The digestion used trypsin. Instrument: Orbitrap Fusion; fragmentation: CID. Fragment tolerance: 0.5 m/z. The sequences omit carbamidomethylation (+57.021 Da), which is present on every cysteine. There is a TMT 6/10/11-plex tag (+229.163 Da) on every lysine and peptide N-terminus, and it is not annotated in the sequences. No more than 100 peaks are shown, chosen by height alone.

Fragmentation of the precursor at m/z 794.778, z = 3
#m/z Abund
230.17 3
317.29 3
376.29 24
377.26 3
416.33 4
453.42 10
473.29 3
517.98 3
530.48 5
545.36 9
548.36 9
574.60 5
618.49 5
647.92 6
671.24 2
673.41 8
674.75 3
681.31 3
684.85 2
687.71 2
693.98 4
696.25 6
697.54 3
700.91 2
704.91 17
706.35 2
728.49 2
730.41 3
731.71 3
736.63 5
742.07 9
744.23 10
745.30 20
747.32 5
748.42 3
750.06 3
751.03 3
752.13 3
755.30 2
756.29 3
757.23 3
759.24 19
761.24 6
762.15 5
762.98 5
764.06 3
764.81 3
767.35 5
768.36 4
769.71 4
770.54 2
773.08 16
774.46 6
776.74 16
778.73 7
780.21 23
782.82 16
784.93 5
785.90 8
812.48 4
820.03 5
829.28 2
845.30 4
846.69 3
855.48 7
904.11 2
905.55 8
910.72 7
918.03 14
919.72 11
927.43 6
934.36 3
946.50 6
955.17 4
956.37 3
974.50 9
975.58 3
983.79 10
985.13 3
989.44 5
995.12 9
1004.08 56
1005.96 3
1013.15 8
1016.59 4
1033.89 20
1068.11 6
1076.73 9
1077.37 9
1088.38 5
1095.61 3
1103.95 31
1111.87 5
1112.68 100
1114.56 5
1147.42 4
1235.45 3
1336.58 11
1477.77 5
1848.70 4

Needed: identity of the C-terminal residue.
K, lysine.

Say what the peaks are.
y1 +K 376.29
y3 +GD 548.36
y4 +K 905.55
y4^2 453.42
y5^2 +E 517.98
y7^2 +FL 647.92
y8^2 +N 704.91
y10^2 +TE 820.03
y11^2 +A 855.48
y12^2 +Q 919.72
y13^2 +E 983.79
y14^2 +V 1033.89
b1 +S 317.29
b2 +V 416.33
b3 +E 545.36
b4 +Q 673.41
b7 +ATE 974.50
b9^2 +NF 618.49
b11 +LE 1477.77
b12^2 +K 918.03
b14^2 +GD 1004.08
y2-H2O 473.29
y5-H2O 1016.59
b11-H2O^2 730.41
b14-H2O^2 995.12
y1+i 377.26
b7+i 975.58

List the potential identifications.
{"SVEQATENFLEKGDK": "99%"}

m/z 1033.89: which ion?
The peak at m/z 1033.89 comes from y14^2, that is, the last 14 residues (VEQATENFLEKGDK), charge 2+.

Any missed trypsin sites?
1 (after K12).